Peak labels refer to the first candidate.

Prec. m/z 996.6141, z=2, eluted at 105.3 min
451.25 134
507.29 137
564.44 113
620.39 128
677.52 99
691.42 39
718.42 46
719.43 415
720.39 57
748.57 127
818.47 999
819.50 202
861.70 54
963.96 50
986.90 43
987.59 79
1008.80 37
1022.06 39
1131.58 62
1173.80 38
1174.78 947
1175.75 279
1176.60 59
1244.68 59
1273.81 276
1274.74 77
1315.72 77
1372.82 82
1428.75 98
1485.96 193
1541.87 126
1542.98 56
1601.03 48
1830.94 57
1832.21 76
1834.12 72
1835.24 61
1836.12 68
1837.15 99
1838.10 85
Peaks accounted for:
451.25  y1 +K[TMTpro]
564.44  y2 +L
677.52  y3 +L
748.57  y4 +A
861.70  y5 +L
1174.78  y8 +PSE
1273.81  y9 +V
1372.82  y10 +V
1485.96  y11 +L
1601.03  y12 +D
507.29  b2 +[TMTpro]-SD
620.39  b3 +L
719.43  b4 +V
818.47  b5 +V
1131.58  b8 +PSE
1244.68  b9 +L
1315.72  b10 +A
1428.75  b11 +L
1541.87  b12 +L
691.42  a4
987.59  precursor-H2O²⁺
720.39  b4+i
819.50  b5+i
1175.75  y8+i
1274.74  y9+i
1542.98  b12+i
Potential peptides: {"[TMTpro]-SDLVVPSELALLK[TMTpro]": "confident, 99%"}
Modifications: a TMTpro tag on the N-terminus and a TMTpro tag on K13 | Calculated mass: 1991.2164 Da | Mass error: -1.4 ppm | Share of listed intensity explained: 86% | Bond coverage: 10 of 12 | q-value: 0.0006 | Precursor neutral mass: 1991.214 Da | Residues whose order the peaks leave open: P6-E8

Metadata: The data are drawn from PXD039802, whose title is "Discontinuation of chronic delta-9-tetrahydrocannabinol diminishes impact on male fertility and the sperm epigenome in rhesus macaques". The origin of the sample is Macaca mulatta. Recorded for this sample: run type: fraction series; material: seminal fluid; mixed conditions: pre-THC, moderate THC, heavy THC and post-discontinuation samples plus pooled reference. Digested with trypsin. The instrument was Orbitrap Fusion. Fragment masses are of low resolution, good to about 0.5 m/z.